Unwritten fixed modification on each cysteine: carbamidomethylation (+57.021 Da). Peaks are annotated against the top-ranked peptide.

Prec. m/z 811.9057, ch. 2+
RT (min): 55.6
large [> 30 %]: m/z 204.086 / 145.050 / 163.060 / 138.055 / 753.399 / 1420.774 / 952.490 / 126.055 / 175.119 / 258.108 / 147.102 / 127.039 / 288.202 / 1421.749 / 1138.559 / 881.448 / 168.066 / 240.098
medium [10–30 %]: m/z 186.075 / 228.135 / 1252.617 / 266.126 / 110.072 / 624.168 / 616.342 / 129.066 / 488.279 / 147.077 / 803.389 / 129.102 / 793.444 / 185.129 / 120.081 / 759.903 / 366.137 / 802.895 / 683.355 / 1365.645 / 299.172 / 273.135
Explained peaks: {"175.119": "y1", "288.202": "y2", "488.279": "y4", "616.342": "y5", "753.399": "y6", "881.448": "y7", "952.490": "y8", "1138.559": "y9", "1252.617": "y10", "683.355": "y11++", "258.108": "b2", "240.098": "b2-H2O", "802.895": "precursor-H2O++", "803.389": "precursor-NH3++", "110.072": "immonium H"}
Peptide: EQLNWAQHQAELR 99%
Modifications: none | Precursor mass error: +0.5 ppm | Intensity explained: 36% | Backbone bonds with an ion: 10 of 12 | From protein: Uncharacterized protein (CHLRE_09g392106v5, A0A2K3DDF5) | Protein positions: 68-80 | Order not fixed by the main ion series: E1-Q2, A10-E11

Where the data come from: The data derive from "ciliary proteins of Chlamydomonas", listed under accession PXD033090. In terms of species, the sample is from Chlamydomonas reinhardtii. Sample details: strain: 21gr (CC-1690, mt+); genotype: wild type; material: cilia. Enzyme used for proteolysis: trypsin. These are HCD spectra acquired on Q Exactive HF.